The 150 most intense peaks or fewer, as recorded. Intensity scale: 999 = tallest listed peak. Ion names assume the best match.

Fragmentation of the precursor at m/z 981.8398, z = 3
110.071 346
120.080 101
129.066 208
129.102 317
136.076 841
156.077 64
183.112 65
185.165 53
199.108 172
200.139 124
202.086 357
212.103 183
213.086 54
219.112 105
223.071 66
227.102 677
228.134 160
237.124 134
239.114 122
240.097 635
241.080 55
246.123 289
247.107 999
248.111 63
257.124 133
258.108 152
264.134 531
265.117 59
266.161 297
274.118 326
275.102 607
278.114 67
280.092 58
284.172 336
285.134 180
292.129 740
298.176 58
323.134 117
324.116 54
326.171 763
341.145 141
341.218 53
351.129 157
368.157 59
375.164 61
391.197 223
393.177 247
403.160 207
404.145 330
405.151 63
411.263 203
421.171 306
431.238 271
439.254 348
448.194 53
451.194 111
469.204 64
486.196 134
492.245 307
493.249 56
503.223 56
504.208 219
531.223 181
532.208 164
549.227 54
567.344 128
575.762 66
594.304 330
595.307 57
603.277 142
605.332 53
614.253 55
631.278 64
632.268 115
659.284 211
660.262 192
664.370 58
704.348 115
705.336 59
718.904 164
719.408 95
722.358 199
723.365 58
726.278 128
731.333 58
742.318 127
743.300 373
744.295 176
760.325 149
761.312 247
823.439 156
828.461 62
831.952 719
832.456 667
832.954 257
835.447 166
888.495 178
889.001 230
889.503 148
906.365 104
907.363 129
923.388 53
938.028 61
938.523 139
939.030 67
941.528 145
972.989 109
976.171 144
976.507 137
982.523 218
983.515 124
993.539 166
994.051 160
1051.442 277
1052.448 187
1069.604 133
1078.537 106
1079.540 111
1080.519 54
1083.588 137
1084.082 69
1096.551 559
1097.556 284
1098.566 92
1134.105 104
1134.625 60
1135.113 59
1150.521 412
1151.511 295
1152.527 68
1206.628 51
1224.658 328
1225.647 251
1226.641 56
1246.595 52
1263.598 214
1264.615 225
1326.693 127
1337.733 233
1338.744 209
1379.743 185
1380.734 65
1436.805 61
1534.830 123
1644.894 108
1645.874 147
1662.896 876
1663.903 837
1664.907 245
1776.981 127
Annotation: 110.071 is imm(H) | 120.080 is imm(F) | 129.102 is y1-H2O | 136.076 is imm(Y) | 199.108 is internal-PE-CO | 200.139 is internal-QV-CO | 227.102 is internal-PE | 228.134 is internal-QV | 237.124 is internal-TY-CO | 240.097 is internal-EQ-H2O | 247.107 is internal-TY-H2O | 248.111 is internal-TY-H2O 13C | 257.124 is internal-QQ | 258.108 is internal-EQ | 264.134 is a2 | 265.117 is internal-TY | 266.161 is y2-H2O | 274.118 is b2-H2O | 275.102 is b2-NH3 | 284.172 is y2 | 285.134 is internal-FH | 292.129 is b2 | 326.171 is internal-PEV | 341.218 is internal-QVI | 391.197 is internal-YQV | 393.177 is a3 | 403.160 is b3-H2O | 404.145 is b3-NH3 | 405.151 is b3-NH3 13C | 421.171 is b3 | 431.238 is y3 | 439.254 is internal-VIPE | 448.194 is internal-YFH | 492.245 is internal-TYQV | 493.249 is internal-TYQV 13C | 531.223 is b4-H2O | 532.208 is b4-NH3 | 549.227 is b4 | 594.304 is y4 | 595.307 is y4 13C | 660.262 is b5-NH3 | 705.336 is y5-NH3 | 718.904 is y11++ | 719.408 is y11++ 13C | 722.358 is y5 | 723.365 is y5 13C | 760.325 is b6-H2O | 761.312 is b6-NH3 | 823.439 is y13-NH3++ | 831.952 is y13++ | 832.456 is y13++ 13C | 832.954 is y13++ 13C2 | 835.447 is y6 | 888.495 is y14++ | 889.001 is y14++ 13C | 889.503 is y14++ 13C2 | 923.388 is b7-H2O | 938.028 is y15++ | 972.989 is b16-NH3++ | 993.539 is y16-NH3++ | 1051.442 is b8-H2O | 1052.448 is b8-H2O 13C | 1083.588 is y17++ | 1084.082 is y17++ 13C | 1096.551 is y8 | 1097.556 is y8 13C | 1098.566 is y8 13C2 | 1134.105 is y18++ | 1150.521 is b9-H2O | 1224.658 is y9 | 1263.598 is b10-H2O | 1326.693 is y21++ | 1337.733 is y10 | 1338.744 is y10 13C | 1436.805 is y11 | 1644.894 is y13-H2O | 1645.874 is y13-NH3 | 1662.896 is y13 | 1663.903 is y13 13C | 1664.907 is y13 13C2
Ranked matches: {"QYEQQTYQVIPEVIKNFIQYFHK": 0.99}
Molecular formula: C139H203N33O38 | Monoisotopic mass: 2942.4967 Da | Cleavages seen: 17 of 22 | Protein's organism: Homo sapiens | Neutral mass: 2942.498 Da | Order not shown by the fragments: Q1-Y2, Y7-Q8, P11-E12, N16-F17, H22-K23

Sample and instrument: The sample was prepared from Homo sapiens. Digestion enzyme: trypsin. Fragmented using HCD.